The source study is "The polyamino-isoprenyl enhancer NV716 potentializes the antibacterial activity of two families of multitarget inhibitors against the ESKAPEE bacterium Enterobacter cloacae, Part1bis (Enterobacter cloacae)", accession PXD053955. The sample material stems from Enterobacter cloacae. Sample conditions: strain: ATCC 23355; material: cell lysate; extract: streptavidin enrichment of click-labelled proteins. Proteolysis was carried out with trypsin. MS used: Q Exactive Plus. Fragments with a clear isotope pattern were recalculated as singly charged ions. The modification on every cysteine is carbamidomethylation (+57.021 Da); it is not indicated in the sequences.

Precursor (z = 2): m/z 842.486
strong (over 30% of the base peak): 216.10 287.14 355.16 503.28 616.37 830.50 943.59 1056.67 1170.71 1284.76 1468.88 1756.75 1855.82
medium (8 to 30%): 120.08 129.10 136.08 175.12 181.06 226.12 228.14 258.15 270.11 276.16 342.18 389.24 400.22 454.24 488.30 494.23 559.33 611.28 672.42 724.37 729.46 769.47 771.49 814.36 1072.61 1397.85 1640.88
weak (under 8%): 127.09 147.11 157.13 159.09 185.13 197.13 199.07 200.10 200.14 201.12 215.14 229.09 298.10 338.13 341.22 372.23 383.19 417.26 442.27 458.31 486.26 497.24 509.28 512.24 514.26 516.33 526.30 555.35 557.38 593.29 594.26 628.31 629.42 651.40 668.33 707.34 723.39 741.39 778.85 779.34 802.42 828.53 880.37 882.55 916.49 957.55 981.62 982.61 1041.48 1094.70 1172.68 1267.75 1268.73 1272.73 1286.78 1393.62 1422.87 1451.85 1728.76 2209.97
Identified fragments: 129.10 y1-H2O, 147.11 y1, 157.13 int(AL-CO), 185.13 int(AL), 197.13 int(LT-H2O), 199.07 b2-NH3, 200.10 int(QA), 200.14 int(LN-CO), 215.14 int(LT), 216.10 b2, 228.14 int(LN), 229.09 int(NN), 258.15 y2-H2O, 270.11 b3-NH3, 276.16 y2, 287.14 b3, 341.22 int(NLL), 342.18 int(LNN), 372.23 a4, 383.19 b4-NH3, 389.24 y3, 400.22 b4, 442.27 int(NLLT), 486.26 y4-NH3, 497.24 b5-NH3, 503.28 y4, 514.26 b5, 611.28 b6-NH3, 616.37 y5, 628.31 b6, 724.37 b7-NH3, 729.46 y6, 741.39 b7, 830.50 y7, 943.59 y8, 1056.67 y9, 1170.71 y10, 1284.76 y11, 1397.85 y12, 1451.85 y13-NH3, 1468.88 y13
Suggested sequence: SQALNNLLTLLNLEK
Reliability: very strong, 99%
Could also be: none
Formula: C74H130N20O24
Calculated mass: 1682.9567 Da
Intensity explained: 59%
Bond coverage: 13 of 14